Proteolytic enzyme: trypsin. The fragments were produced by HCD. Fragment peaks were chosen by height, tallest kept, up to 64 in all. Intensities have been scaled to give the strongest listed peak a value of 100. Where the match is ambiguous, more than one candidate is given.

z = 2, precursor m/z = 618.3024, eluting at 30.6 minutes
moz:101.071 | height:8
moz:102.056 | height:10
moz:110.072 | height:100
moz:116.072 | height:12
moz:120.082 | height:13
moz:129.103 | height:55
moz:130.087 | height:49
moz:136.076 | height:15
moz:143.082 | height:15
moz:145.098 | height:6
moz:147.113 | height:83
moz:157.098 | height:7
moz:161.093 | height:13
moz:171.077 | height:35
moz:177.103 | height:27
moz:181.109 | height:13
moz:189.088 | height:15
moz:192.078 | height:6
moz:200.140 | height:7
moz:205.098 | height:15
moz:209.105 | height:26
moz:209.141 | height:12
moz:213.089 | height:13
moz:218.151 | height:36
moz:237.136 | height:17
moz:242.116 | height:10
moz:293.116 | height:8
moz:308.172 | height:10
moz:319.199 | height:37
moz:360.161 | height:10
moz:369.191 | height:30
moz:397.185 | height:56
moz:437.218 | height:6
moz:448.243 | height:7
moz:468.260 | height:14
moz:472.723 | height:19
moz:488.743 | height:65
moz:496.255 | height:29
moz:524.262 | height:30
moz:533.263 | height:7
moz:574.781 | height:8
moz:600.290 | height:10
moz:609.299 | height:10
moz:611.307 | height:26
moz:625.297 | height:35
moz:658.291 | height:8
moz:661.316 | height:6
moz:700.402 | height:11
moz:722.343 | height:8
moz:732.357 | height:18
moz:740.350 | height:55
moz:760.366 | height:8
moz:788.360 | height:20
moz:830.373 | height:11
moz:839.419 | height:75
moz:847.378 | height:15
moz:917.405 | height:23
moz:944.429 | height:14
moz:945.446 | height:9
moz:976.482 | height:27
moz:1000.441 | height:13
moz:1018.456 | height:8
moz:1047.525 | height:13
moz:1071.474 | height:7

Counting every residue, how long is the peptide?
Residue count: 11.

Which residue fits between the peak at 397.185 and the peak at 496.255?
The residue mass of valine (V) is 99.068, which matches the gap of 99.070.

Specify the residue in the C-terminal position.
Lysine (K)

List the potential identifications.
STAHVEYETAK (confidence 99%)

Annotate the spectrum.
* 102.056 = imm(E)
* 110.072 = imm(H)
* 129.103 = y1-H2O
* 130.087 = y1-NH3
* 136.076 = imm(Y)
* 147.113 = y1
* 161.093 = a2
* 171.077 = b2-H2O
* 181.109 = int AH-CO
* 189.088 = b2
* 200.140 = y2-H2O
* 209.105 = int AH
* 209.141 = int HV-CO
* 218.151 = y2
* 237.136 = int HV
* 242.116 = b3-H2O
* 293.116 = int EY
* 308.172 = int AHV
* 319.199 = y3
* 369.191 = a4
* 397.185 = b4
* 437.218 = int AHVE
* 448.243 = y4
* 468.260 = a5
* 488.743 = y8++
* 496.255 = b5
* 524.262 = y9++
* 574.781 = y10++
* 609.299 = precursor-H2O++
* 611.307 = y5
* 625.297 = b6
* 722.343 = y6-H2O
* 740.350 = y6
* 760.366 = a7
* 788.360 = b7
* 839.419 = y7
* 917.405 = b8
* 976.482 = y8
* 1000.441 = b9-H2O
* 1018.456 = b9
* 1047.525 = y9
* 1071.474 = b10-H2O